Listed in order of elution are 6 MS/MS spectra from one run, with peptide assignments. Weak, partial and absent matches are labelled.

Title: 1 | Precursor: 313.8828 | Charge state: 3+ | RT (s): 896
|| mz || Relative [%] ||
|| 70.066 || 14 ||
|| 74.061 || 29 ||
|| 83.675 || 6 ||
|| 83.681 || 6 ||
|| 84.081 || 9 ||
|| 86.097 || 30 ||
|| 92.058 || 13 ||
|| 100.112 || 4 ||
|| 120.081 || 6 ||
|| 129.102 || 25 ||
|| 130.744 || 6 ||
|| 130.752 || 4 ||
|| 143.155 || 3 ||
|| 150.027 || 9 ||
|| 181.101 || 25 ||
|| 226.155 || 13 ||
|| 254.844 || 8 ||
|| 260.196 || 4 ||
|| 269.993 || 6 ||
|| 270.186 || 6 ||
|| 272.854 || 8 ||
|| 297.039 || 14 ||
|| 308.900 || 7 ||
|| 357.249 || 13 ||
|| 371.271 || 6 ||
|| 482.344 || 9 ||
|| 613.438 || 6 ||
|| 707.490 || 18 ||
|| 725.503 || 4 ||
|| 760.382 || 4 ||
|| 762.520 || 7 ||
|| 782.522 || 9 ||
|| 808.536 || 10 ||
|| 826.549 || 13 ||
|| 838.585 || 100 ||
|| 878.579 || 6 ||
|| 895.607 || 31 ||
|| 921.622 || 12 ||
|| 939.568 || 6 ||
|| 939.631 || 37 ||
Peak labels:
260.20	y2
357.25	y3
613.44	y5
371.27	y6(2+)
838.59	y7
808.54	b7
74.06	a1
939.63	precursor
482.34	int PKKK
707.49	int PKKKPK
70.07	immonium P
84.08	immonium K-NH3
86.10	immonium L/I
Candidate: TPKKKPKL (98%)
Calculated mass: 938.6277 Da
Mass error: -1.2 ppm

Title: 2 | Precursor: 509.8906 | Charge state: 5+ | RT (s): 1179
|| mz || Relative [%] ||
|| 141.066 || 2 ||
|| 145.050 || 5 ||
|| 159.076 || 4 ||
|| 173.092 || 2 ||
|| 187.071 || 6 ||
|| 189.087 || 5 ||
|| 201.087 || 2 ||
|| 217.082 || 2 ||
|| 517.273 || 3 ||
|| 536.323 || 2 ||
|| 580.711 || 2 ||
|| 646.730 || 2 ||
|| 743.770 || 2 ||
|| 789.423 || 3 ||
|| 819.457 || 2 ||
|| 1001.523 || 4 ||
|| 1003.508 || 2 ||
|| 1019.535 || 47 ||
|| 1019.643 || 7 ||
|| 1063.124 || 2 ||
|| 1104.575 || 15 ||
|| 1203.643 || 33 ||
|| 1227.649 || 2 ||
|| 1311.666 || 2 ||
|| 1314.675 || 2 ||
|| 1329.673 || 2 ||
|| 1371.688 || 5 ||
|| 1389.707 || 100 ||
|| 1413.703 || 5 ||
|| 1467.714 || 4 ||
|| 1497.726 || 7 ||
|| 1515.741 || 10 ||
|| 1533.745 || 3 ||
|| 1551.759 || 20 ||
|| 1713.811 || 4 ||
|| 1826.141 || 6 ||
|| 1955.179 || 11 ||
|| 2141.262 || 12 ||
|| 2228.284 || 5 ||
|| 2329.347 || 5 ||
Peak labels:
1826.14	y15
1955.18	y16
2141.26	y17
2228.28	y18
2329.35	y19
217.08	b2
189.09	a2
Candidate: SETSWESPKQIKKKKKARRET (90%)
Calculated mass: 2544.4136 Da
Mass error: +1.2 ppm

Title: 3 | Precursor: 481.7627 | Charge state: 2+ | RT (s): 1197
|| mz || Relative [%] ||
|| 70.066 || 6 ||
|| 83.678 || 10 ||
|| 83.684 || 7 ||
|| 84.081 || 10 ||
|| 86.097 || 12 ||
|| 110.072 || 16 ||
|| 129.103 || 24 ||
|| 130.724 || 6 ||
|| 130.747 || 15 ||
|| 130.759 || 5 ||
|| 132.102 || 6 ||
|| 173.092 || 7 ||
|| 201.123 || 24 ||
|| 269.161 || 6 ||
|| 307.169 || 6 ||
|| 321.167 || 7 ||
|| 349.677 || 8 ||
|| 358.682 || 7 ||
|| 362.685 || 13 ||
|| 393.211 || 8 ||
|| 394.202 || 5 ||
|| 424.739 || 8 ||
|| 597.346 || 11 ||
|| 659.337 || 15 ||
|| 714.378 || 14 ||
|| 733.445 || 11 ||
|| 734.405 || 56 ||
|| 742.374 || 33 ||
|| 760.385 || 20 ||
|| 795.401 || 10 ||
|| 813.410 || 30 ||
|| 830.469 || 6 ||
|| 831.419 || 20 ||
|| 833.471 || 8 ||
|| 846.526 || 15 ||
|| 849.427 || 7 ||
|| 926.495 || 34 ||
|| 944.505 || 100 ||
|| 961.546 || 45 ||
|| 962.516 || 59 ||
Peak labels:
132.10	y1
597.35	y5
734.41	y6
833.47	y7
659.34	b5
760.39	b6
831.42	b7
321.17	b5-H2O(2+)
742.37	b6-H2O
813.41	b7-H2O
201.12	a2
962.52	precursor
86.10	immonium L/I
110.07	immonium H
Candidate: EVHRHTAL (99%)
Calculated mass: 961.5094 Da
Mass error: +1.5 ppm

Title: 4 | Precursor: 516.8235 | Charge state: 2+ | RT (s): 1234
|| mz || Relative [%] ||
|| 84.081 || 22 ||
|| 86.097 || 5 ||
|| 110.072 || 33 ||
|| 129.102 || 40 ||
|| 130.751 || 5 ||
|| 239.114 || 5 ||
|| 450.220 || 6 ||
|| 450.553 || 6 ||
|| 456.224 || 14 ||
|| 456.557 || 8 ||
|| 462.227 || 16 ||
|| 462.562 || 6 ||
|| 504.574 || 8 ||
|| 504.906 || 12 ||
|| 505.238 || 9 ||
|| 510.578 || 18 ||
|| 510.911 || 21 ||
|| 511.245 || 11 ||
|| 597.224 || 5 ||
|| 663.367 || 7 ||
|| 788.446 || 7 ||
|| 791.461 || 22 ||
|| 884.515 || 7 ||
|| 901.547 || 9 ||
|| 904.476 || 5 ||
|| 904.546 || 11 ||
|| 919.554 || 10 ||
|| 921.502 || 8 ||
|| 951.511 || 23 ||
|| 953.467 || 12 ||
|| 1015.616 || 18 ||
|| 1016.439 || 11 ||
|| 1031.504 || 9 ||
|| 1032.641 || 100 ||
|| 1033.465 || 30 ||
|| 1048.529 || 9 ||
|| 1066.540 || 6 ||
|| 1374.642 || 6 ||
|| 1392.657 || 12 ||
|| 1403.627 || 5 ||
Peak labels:
663.37	y6
791.46	y7
904.55	y8
901.55	b8
884.52	b8-NH3
1032.64	precursor
84.08	immonium K-NH3
86.10	immonium L/I
Candidate: KLKSKTSQL (90%)
Calculated mass: 1031.6339 Da
Mass error: -1.4 ppm

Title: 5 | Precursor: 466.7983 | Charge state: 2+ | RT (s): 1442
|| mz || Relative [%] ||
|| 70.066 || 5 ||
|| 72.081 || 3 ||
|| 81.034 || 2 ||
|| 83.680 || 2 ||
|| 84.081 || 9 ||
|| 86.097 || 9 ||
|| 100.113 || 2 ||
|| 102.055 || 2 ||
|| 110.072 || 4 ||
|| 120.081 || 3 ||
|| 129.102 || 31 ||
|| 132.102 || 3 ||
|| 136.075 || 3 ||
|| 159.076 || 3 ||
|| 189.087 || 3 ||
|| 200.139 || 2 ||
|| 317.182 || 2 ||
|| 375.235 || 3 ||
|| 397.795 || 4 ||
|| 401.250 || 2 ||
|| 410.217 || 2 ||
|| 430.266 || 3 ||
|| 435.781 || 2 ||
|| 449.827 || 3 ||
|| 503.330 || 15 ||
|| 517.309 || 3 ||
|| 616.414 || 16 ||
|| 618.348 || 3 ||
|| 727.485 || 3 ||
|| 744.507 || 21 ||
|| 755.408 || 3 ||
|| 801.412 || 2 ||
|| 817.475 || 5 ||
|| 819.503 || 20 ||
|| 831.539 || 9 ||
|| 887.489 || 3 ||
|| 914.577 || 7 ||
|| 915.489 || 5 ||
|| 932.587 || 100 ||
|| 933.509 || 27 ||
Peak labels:
132.10	y1
375.24	y3
503.33	y4
616.41	y5
744.51	y6
831.54	y7
189.09	b2
317.18	b3
430.27	b4
401.25	b7(2+)
727.49	y6-NH3
932.59	precursor
84.08	immonium K-NH3
86.10	immonium L/I
Candidate: TSKIKSRL (99%)
Calculated mass: 931.5815 Da
Mass error: +0.6 ppm

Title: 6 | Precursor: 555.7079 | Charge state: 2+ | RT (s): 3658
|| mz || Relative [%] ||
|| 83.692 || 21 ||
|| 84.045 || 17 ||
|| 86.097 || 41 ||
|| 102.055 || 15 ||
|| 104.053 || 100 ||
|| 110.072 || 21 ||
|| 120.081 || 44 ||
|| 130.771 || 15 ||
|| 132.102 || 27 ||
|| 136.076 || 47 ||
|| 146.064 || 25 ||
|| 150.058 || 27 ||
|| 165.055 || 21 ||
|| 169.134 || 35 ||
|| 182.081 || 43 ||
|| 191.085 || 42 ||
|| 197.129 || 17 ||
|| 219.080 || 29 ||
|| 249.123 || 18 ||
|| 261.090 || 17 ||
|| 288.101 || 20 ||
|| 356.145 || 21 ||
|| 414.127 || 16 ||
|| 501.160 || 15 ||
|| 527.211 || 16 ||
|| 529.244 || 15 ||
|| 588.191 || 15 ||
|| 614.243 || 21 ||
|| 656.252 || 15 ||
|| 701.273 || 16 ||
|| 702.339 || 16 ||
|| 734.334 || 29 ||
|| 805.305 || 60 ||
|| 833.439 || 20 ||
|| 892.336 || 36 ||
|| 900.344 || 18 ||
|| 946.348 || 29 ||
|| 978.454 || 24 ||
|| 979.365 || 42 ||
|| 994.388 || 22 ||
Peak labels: -
Candidate: no confident match

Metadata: The sample comes from Homo sapiens. Sample details: material: lung tumor tissue; clinical group: non-small cell lung carcinoma; extract: MHC class I immunoprecipitation (W6/32), eluted peptides. Digestion protocol: none (no protease). Tandem mass spectra were obtained on orbitrap.